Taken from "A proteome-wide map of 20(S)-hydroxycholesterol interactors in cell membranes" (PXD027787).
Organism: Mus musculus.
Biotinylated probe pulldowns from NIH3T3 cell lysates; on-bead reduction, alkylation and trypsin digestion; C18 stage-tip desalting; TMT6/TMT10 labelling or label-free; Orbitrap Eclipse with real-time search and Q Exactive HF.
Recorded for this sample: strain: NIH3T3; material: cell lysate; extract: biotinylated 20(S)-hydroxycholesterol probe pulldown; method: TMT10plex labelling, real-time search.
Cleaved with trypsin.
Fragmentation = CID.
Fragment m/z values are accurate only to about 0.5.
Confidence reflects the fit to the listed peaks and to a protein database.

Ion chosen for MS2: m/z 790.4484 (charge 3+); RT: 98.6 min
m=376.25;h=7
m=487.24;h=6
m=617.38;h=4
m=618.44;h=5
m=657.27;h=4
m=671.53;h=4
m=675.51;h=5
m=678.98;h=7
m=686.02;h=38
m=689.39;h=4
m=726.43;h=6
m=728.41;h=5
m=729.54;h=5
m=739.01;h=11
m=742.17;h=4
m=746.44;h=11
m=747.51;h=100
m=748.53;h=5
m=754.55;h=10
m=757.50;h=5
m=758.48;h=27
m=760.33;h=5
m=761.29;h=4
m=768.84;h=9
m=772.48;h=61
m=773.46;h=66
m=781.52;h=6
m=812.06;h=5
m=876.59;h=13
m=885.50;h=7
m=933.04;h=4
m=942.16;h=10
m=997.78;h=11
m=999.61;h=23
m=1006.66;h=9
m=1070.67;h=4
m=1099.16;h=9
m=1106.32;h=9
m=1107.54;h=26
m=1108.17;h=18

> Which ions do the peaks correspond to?
376.25 is y1; 618.44 is y3; 747.51 is y4; 686.02 is y7^2; 885.50 is y11^2; 942.16 is y12^2; 1006.66 is y13^2; 487.24 is b2; 999.61 is b7; 678.98 is b8^2; 812.06 is b10^2; 876.59 is y5 or b11^2; 997.78 is b13^2 or y13-18^2; 748.53 is y4 M+1

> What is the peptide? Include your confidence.
[+229.1629]-QEIGNLDK[+229.1629]HEELEK[+229.1629]
ID confidence: 99%

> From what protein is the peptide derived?
Serine palmitoyltransferase 2 (Sptlc2, P97363), residues 206 to 219.

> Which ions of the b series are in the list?
b2, b7, b8 and b10.